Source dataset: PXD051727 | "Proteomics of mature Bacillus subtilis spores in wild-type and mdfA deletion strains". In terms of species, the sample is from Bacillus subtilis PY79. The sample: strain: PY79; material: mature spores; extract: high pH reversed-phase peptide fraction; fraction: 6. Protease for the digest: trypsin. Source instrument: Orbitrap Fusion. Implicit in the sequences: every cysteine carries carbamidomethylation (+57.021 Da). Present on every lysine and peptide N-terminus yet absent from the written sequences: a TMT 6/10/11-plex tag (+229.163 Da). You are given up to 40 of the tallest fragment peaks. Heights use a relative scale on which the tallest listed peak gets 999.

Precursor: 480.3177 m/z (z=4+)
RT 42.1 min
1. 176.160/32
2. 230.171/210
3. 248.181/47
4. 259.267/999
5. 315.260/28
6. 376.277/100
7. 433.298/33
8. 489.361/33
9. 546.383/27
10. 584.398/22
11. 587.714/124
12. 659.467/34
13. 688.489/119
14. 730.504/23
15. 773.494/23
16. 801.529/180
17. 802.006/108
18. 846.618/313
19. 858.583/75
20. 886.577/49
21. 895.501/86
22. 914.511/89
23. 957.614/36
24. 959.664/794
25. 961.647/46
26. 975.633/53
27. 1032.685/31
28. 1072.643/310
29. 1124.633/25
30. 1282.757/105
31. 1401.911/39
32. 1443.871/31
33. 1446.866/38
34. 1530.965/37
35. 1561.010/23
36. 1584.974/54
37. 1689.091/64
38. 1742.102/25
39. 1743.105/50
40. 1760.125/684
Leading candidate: EKGIAN(+0.98)LKK
Est. probability: 99%
Other contenders: none close
Modifications: deamidation on N6
Elemental formula: C76[13C]16H160N16[15N]4O22
Monoisotopic mass: 1917.2434 Da
Explained intensity: 23%
Bond coverage: 5 of 8
Protein match: ATP-dependent 6-phosphofructokinase (pfkA, O34529)
Location: 83-91
Organism: Bacillus subtilis
Neutral mass: 1917.242 Da
Order taken from the database: E1-G3, L7-K8
Peak identities:
1. 176.160/32 [unassigned]
2. 230.171/210 [cleaved tag]
3. 248.181/47 [unassigned]
4. 259.267/999 [unassigned]
5. 315.260/28 [unassigned]
6. 376.277/100 [y1]
7. 433.298/33 [unassigned]
8. 489.361/33 [unassigned]
9. 546.383/27 [unassigned]
10. 584.398/22 [unassigned]
11. 587.714/124 [unassigned]
12. 659.467/34 [unassigned]
13. 688.489/119 [unassigned]
14. 730.504/23 [unassigned]
15. 773.494/23 [b3]
16. 801.529/180 [unassigned]
17. 802.006/108 [unassigned]
18. 846.618/313 [y3]
19. 858.583/75 [a4]
20. 886.577/49 [b4]
21. 895.501/86 [unassigned]
22. 914.511/89 [unassigned]
23. 957.614/36 [b5]
24. 959.664/794 [unassigned]
25. 961.647/46 [y4]
26. 975.633/53 [unassigned]
27. 1032.685/31 [y5]
28. 1072.643/310 [b6]
29. 1124.633/25 [unassigned]
30. 1282.757/105 [unassigned]
31. 1401.911/39 [unassigned]
32. 1443.871/31 [unassigned]
33. 1446.866/38 [unassigned]
34. 1530.965/37 [unassigned]
35. 1561.010/23 [unassigned]
36. 1584.974/54 [unassigned]
37. 1689.091/64 [unassigned]
38. 1742.102/25 [unassigned]
39. 1743.105/50 [unassigned]
40. 1760.125/684 [unassigned]